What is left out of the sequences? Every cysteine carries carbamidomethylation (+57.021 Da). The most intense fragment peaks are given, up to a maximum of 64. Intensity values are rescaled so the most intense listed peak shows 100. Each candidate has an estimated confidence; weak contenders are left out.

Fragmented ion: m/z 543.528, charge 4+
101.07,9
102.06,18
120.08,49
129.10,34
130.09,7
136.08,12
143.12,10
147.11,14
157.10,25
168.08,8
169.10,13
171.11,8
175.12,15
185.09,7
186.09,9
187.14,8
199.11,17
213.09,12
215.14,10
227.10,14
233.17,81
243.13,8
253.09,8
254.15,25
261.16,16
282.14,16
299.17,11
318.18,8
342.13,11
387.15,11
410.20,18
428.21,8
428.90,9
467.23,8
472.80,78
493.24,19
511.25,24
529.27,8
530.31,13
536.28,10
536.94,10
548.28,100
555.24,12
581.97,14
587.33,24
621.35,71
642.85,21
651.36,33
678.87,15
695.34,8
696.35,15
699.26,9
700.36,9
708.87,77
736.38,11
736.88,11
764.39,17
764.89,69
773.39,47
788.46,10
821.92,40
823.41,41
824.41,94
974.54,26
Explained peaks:
  175.12 y1
  472.80 y7^2
  530.31 y8^2
  587.33 y9^2
  651.36 y10^2
  708.87 y11^2
  773.39 y12^2
  821.92 y13^2
  548.28 y13^3
  581.97 y14^3
  186.09 b2
  299.17 b3
  428.21 b4
  529.27 b5
  642.85 y10-17^2
  700.36 y11-17^2
  764.39 y12-18^2
  168.08 b2-18
  282.14 b3-17
  410.20 b4-18
  511.25 b5-18
  101.07 a1
  143.12 internal GI-28
  171.11 internal GI
  199.11 internal TP
  215.14 internal IE-28
  227.10 internal PE
  243.13 internal IE
  342.13 internal PED
  699.26 internal PEDQND
  102.06 E immonium
Proposed sequence: QGIETPEDQNDLRKMQLR [0.99]
Formula: C89H151N29O32S
Theoretical neutral mass: 2170.0801 Da
Matched intensity: 48%
Bond coverage: 11 of 17
Observed mass: 2170.083 Da
Residues whose order the peaks leave open: Q1-G2, L12-L17

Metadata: The sample was obtained from Homo sapiens. The sample: strain: K562; material: cytoplasmic fraction; extract: total protein; method: nanoLC-MS/MS Q Exactive Plus, data-dependent. Protease for the digest: trypsin. Dissociation method: HCD.